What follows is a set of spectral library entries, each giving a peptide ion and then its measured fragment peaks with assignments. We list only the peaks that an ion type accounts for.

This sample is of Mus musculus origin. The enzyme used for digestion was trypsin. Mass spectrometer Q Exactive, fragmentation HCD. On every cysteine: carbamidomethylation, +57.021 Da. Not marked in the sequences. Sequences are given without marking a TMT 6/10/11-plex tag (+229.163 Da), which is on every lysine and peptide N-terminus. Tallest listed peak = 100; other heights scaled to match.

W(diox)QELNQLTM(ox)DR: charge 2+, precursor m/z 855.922
102.056 ; intensité 5 imm E
112.087 ; intensité 6 imm R-NH3
158.093 ; intensité 10 y1-NH3
175.119 ; intensité 53 y1
230.170 ; intensité 100 cleaved tag
273.119 ; intensité 5 y2-NH3
290.146 ; intensité 5 y2
420.245 ; intensité 10 a1
448.240 ; intensité 14 b1
474.231 ; intensité 4 y4-CH4SO
548.304 ; intensité 5 a2
576.299 ; intensité 9 b2
677.347 ; intensité 8 a3
705.341 ; intensité 24 b3
818.424 ; intensité 11 b4
823.920 ; intensité 51 parent-CH4SO++
932.469 ; intensité 12 b5
942.502 ; intensité 6 y8-CH4SO
1060.524 ; intensité 11 b6
Assignment confidence: highly likely

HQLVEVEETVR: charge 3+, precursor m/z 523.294
101.071 ; intensité 30 imm Q
102.055 ; intensité 15 imm E
110.072 ; intensité 47 imm H
158.093 ; intensité 12 y1-NH3
173.128 ; intensité 10 int TV-CO
175.119 ; intensité 49 y1
183.113 ; intensité 15 int TV-H2O
201.123 ; intensité 21 int TV
229.118 ; intensité 14 int VE
230.170 ; intensité 77 cleaved tag
248.148 ; intensité 100 b2++
304.689 ; intensité 25 b3++
339.235 ; intensité 11 a1
367.229 ; intensité 78 b1
375.234 ; intensité 11 y3
418.746 ; intensité 5 b5++
495.288 ; intensité 74 b2
504.279 ; intensité 19 y4
608.370 ; intensité 23 b3
633.320 ; intensité 18 y5
707.440 ; intensité 4 b4
732.389 ; intensité 13 y6
843.420 ; intensité 10 y7-H2O
861.430 ; intensité 14 y7
Assignment confidence: almost certain